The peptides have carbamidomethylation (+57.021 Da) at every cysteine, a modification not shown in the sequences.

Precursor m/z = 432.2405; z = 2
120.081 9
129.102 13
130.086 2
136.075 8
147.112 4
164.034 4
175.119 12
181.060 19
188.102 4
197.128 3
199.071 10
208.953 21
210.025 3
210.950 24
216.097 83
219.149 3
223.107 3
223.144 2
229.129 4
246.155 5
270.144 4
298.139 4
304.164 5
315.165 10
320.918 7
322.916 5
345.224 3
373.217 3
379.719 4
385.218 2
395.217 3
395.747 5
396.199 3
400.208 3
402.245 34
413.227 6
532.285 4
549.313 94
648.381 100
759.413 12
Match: SQVFGVAR
Est. probability: 99%
Mods: none
Elemental formula: C38H62N12O11
Calculated mass: 862.4661 Da
Mass error: +0.4 ppm
Matched intensity: 72%
Backbone bonds with an ion: 6 of 7
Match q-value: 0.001
Protein's organism: Candida albicans
Observed mass: 862.466 Da
Assignments: {"y1+": 175.119, "y2+": 246.155, "y3+": 345.224, "y4+": 402.245, "y5+": 549.313, "y6+": 648.381, "b2+": 216.097, "b3+": 315.165, "y2-NH3+": 229.129, "y4-NH3+": 385.218, "y5-NH3+": 532.285, "y7-NH3+": 759.413, "b2-NH3+": 199.071, "b3-NH3+": 298.139, "a2+": 188.102, "int. VFG": 304.164, "immonium F": 120.081}

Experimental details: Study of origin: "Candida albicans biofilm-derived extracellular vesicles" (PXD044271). Sample organism: Candida albicans. Recorded for this sample: strain: SC5314; material: biofilm-derived extracellular vesicles; medium: RPMI 1640 with HEPES; time: 48 h biofilm growth. Digestion of the proteins employed trypsin. Recorded on Q Exactive HF.